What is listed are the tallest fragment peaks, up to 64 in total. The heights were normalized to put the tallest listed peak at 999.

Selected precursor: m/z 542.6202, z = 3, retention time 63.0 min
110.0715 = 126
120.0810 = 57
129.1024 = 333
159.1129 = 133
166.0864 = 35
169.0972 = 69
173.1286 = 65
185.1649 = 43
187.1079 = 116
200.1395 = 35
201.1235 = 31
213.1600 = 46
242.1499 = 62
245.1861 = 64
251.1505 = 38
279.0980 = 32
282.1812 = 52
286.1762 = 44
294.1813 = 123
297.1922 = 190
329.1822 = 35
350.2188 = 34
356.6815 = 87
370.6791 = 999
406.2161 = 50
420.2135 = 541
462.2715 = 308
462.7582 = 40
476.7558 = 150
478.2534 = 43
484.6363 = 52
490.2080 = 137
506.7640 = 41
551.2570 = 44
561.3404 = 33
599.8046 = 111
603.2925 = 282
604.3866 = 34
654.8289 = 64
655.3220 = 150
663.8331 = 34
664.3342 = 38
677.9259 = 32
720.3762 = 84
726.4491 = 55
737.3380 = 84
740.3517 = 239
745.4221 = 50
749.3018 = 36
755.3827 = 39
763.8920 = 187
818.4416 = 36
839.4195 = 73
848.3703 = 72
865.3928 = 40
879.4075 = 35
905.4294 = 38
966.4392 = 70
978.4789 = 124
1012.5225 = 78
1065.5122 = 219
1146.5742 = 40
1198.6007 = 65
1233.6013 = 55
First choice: VSLQWGHQEVPAKF
Est. probability: 99%
Mods: none | Molecular formula: C76H112N20O20 | Monoisotopic mass: 1624.8362 Da | Precursor error: +1.6 ppm | Precursor neutral mass: 1624.839 Da | Residues the ladder does not order: Q8-E9, P11-A12
Fragment annotation:
- 166.09: y1
- 294.18: y2
- 462.27: y4
- 561.34: y5
- 818.44: y7
- 478.25: y8^2
- 1012.52: y9
- 506.76: y9^2
- 1198.60: y10
- 599.80: y10^2
- 663.83: y11^2
- 720.38: y12^2
- 763.89: y13^2
- 187.11: b2
- 1065.51: b9
- 654.83: y11-H2O^2
- 655.32: y11-NH3^2
- 755.38: y13-NH3^2
- 169.10: b2-H2O
- 282.18: b3-H2O
- 1146.57: b10-H2O
- 159.11: a2
- 297.19: PAK internal
- 329.18: SLQ internal
- 110.07: Imm-H
- 120.08: Imm-F
- 664.33: y11^2 iso1

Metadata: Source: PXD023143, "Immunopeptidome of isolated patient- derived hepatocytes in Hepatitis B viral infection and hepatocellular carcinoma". organism=Homo sapiens. Recorded for this sample: extract: HLA-I bound peptides (immunoprecipitation). The samples were not digested with a protease. Fragment spectra were generated by HCD and measured on Orbitrap Fusion Lumos.